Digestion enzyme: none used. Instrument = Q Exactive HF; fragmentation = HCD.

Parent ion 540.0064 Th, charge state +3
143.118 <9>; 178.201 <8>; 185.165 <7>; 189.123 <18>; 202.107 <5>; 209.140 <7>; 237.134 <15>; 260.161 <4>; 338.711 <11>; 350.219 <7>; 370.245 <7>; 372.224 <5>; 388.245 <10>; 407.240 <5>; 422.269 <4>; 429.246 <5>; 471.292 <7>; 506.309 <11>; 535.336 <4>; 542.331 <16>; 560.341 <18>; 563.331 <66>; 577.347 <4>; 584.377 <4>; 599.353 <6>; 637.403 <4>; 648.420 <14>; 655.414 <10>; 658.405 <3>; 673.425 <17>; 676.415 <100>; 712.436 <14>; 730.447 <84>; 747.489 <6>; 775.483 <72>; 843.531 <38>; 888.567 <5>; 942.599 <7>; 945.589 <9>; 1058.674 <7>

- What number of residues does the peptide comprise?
  The peptide has 17 residues.

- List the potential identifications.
  HVIGVGIVLGLKATAGL
Assignment confidence: secure

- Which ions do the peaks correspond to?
  m/z 189.12: y(2)
m/z 260.16: y(3)
m/z 560.34: y(6)
m/z 673.43: y(7)
m/z 730.45: y(8)
m/z 843.53: y(9)
m/z 422.27: y(9) 2+
m/z 942.60: y(10)
m/z 237.13: b(2)
m/z 350.22: b(3)
m/z 407.24: b(4)
m/z 506.31: b(5)
m/z 563.33: b(6)
m/z 676.42: b(7)
m/z 338.71: b(7) 2+
m/z 775.48: b(8)
m/z 388.25: b(8) 2+
m/z 888.57: b(9)
m/z 945.59: b(10)
m/z 1058.67: b(11)
m/z 542.33: y(6)-H2O
m/z 655.41: y(7)-H2O
m/z 712.44: y(8)-H2O
m/z 658.41: b(7)-H2O
m/z 209.14: a(2)
m/z 535.34: a(6)
m/z 648.42: a(7)
m/z 747.49: a(8)
m/z 370.25: int(GLKA)
m/z 372.22: int(KATA)

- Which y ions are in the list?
  y2, y3, y6, y7, y8, y9 and y10.